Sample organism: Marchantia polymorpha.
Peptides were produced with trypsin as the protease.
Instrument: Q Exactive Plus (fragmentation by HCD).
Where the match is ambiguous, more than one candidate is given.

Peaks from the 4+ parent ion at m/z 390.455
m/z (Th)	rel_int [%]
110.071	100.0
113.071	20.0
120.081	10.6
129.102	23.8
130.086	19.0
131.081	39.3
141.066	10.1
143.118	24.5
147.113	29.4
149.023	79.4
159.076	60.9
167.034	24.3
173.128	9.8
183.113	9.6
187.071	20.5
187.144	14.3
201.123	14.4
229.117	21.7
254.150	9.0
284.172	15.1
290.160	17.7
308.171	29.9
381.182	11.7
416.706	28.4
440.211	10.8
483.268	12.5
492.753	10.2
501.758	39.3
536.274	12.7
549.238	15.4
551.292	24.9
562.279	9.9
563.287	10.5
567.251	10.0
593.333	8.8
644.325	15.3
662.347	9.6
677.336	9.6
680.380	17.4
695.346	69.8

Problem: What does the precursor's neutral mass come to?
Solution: In daltons, 1557.791, from (m/z − 1.00728) × 4.

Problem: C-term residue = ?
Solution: Lysine, symbol K.

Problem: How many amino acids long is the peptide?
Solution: Residue count: 16.

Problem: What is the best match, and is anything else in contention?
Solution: GTLDAVGLHPDGAAHK
Assignment confidence: 0.99

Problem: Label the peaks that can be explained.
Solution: 147.113 [y1 +K], 284.172 [y2 +H], 483.268 [y5 +GAA], 695.346 [y7 +PD], 416.706 [y8++ +H], 501.758 [y10++ +GL], 551.292 [y11++ +V], 644.325 [y13++ +DA], 159.076 [b2 +GT], 129.102 [y1-H2O], 130.086 [y1-NH3], 677.336 [y7-H2O], 492.753 [y10-H2O++], 141.066 [b2-H2O], 254.150 [b3-H2O], 440.211 [b5-H2O], 131.081 [a2], 187.071 [internal DA], 201.123 [internal LD-CO], 229.117 [internal LD], 308.171 [internal GLH], 549.238 [internal PDGAAH], 110.071 [H immonium]

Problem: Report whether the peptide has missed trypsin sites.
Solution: No site was missed.

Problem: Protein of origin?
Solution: Protein-lysine N-methyltransferase AXG93_2528s1660 (AXG93_2528s1660, A0A176WNS2), residues 239 to 254; it is shared, with other genes numbering 1.

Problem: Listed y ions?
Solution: y1, y2, y5, y7, y8, y10, y11 and y13.

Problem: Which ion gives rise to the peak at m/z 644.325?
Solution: Assignment for m/z 644.325: y13++, i.e. the last 13 residues (DAVGLHPDGAAHK), charge 2+.